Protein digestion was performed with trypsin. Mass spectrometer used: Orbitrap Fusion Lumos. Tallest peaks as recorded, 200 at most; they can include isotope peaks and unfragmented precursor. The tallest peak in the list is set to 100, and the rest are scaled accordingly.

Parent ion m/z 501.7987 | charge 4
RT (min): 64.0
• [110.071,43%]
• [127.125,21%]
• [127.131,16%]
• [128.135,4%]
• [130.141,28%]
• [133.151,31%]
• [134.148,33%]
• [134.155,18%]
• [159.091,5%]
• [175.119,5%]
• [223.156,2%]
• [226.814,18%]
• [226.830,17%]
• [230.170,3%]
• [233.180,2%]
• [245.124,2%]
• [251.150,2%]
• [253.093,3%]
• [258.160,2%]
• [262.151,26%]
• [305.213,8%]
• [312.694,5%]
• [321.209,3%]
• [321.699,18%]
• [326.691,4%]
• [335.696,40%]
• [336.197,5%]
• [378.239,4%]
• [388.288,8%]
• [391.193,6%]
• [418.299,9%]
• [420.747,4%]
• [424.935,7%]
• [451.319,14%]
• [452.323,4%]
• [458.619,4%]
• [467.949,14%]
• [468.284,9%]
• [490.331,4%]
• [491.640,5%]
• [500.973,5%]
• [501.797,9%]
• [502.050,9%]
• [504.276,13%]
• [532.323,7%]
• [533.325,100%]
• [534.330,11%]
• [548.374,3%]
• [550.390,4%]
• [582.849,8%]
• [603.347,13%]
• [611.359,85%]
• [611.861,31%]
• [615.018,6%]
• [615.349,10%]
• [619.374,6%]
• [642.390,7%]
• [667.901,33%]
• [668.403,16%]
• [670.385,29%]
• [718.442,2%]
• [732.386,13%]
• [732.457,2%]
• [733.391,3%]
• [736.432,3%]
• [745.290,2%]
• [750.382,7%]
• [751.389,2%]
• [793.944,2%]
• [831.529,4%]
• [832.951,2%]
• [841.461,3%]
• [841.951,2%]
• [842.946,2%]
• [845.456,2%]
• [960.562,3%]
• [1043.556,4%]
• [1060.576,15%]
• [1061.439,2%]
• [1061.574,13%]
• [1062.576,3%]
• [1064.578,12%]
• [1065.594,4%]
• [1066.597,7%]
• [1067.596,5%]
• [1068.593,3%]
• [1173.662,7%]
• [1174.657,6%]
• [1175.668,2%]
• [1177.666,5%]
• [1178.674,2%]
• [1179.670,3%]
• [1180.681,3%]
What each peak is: 175.119 = y1 +R; 262.151 = y2 +S; 391.193 = y3 +E; 504.276 = y4 +L; 603.347 = y5 +V; 732.386 = y6 +E; 582.849 = y7^2+ +K[TMTpro]; 611.359 = y8^2+ +G; 667.901 = y9^2+ +L; 736.432 = y10^2+ +H; 793.944 = y11^2+ +D; 418.299 = b1 +[TMTpro]-L; 533.325 = b2 +D; 670.385 = b3 +H; 335.696 = b3^2+; 420.747 = b5^2+ +LG; 424.935 = b6^3+ +K[TMTpro]; 467.949 = b7^3+ +E; 245.124 = y2-NH3; 326.691 = b3-H2O^2+; 642.390 = a3; 501.797 = precursor^4+; 223.156 = internal HL-CO; 251.150 = internal HL; 253.093 = internal DH; 490.331 = internal GK[TMTpro]; 619.374 = internal GK[TMTpro]E; 718.442 = internal GK[TMTpro]EV; 732.457 = internal LGK[TMTpro]E; 110.071 = immonium H; 305.213 = whole tag; 127.125 = reporter; 127.131 = reporter; 128.135 = reporter; 130.141 = reporter; 133.151 = reporter; 134.148 = reporter; 134.155 = reporter; 336.197 = b3^2+ isotope; 468.284 = b7^3+ isotope; 502.050 = precursor^4+ isotope; 534.330 = b2 isotope; 611.861 = y8^2+ isotope; 668.403 = y9^2+ isotope; 733.391 = y6 isotope
Leading candidate: [TMTpro]-LDHLGK[TMTpro]EVLESR
Match probability: 0.99
Modified residues: a TMTpro tag on the N-terminus and a TMTpro tag on K6; Formula: C76[13C]14H152N20[15N]4O26; Calculated monoisotopic mass: 2003.1661 Da; Precursor mass error: -0.2 ppm; Matched intensity: 73%; Bond coverage: 11 of 11; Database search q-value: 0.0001; Residues the ladder does not order: none